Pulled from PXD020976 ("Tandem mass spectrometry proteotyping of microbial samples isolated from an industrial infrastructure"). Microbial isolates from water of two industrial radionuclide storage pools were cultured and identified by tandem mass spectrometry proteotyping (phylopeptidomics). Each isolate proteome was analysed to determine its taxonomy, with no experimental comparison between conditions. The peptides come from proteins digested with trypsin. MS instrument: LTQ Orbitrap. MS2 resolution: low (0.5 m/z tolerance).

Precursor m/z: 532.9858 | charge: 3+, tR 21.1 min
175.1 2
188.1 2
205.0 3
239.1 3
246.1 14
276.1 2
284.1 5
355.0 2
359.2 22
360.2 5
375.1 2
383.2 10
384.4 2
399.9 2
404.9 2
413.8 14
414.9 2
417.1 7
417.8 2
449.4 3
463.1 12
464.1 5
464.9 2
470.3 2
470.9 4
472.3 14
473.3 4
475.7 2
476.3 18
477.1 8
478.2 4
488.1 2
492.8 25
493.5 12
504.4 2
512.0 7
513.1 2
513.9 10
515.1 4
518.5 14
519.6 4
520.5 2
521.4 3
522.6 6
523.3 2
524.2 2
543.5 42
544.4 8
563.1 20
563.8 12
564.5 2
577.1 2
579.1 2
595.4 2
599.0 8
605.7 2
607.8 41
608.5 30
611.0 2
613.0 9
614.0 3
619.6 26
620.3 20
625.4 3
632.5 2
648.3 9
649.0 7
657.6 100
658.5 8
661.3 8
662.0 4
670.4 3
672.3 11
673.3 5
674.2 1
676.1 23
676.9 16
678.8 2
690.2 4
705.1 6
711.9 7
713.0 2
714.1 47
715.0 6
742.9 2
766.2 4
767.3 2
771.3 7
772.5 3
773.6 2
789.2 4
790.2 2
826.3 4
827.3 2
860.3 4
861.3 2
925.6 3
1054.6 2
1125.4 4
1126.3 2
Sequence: GLIVETGRVEALLAR - 99%
Modified residues: none; Monoisotopic mass: 1595.9359 Da; Mass error: -0.2 ppm; Share of listed intensity explained: 56%; Bonds covered: 11 of 14; Protein: Transcription termination/antitermination protein NusA (nusA, A0A1C0XJZ6); Location: 152-166; Measured neutral mass: 1595.936 Da
Labelled peaks: 246.1 (y2); 284.1 (b3); 359.2 (y3); 360.2 (y3 13C); 383.2 (b4); 384.4 (b4 13C); 413.8 (b8(2+)); 463.1 (b9(2+)); 472.3 (y4); 473.3 (y4 13C); 476.3 (y13(3+)); 492.8 (y9(2+)); 543.5 (y5 or y10(2+)); 563.1 (b11(2+)); 607.8 (y11(2+)); 619.6 (b12(2+)); 657.6 (y12(2+)); 670.4 (b7); 672.3 (y6); 673.3 (y6 13C); 711.9 (b14(2+)); 714.1 (y13(2+)); 771.3 (y7); 772.5 (y7 13C); 925.6 (b9)